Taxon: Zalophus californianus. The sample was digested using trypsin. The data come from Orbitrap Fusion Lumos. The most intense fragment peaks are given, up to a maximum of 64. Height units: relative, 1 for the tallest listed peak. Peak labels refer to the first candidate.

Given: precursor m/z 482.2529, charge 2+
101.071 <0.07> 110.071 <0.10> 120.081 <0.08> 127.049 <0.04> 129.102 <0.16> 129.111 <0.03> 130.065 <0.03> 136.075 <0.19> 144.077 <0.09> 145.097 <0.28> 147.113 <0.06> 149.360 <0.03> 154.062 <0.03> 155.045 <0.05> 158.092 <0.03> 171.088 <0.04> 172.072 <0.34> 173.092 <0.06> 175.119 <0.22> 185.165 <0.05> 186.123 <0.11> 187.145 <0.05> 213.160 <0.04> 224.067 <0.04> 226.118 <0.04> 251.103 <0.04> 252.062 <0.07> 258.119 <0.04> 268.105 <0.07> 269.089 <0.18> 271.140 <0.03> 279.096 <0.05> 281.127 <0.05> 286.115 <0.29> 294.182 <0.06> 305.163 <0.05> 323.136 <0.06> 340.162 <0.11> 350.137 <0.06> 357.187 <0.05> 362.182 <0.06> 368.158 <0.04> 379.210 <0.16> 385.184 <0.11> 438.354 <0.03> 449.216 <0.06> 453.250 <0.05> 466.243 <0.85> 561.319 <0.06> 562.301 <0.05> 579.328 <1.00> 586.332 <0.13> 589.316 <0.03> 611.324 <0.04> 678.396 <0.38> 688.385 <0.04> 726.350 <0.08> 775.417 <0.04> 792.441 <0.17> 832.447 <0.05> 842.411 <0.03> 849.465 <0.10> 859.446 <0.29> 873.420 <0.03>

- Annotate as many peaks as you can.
  175.119 (y1), 379.210 (y3), 466.243 (y4), 579.328 (y5), 678.396 (y6), 792.441 (y7), 849.465 (y8), 172.072 (b2), 286.115 (b3), 385.184 (b4), 158.092 (y1-17), 305.163 (y2-17), 362.182 (y3-17), 449.216 (y4-17), 561.319 (y5-18), 562.301 (y5-17), 775.417 (y7-17), 154.062 (b2-18), 155.045 (b2-17), 268.105 (b3-18), 269.089 (b3-17), 368.158 (b4-17), 144.077 (a2), 258.119 (a3), 357.187 (a4), 185.165 (internal VI-28), 213.160 (internal VI), 271.140 (internal GNV), 120.081 (Imm-F)

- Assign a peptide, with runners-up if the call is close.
  NGNVISGFR
How sure: almost certain, 99%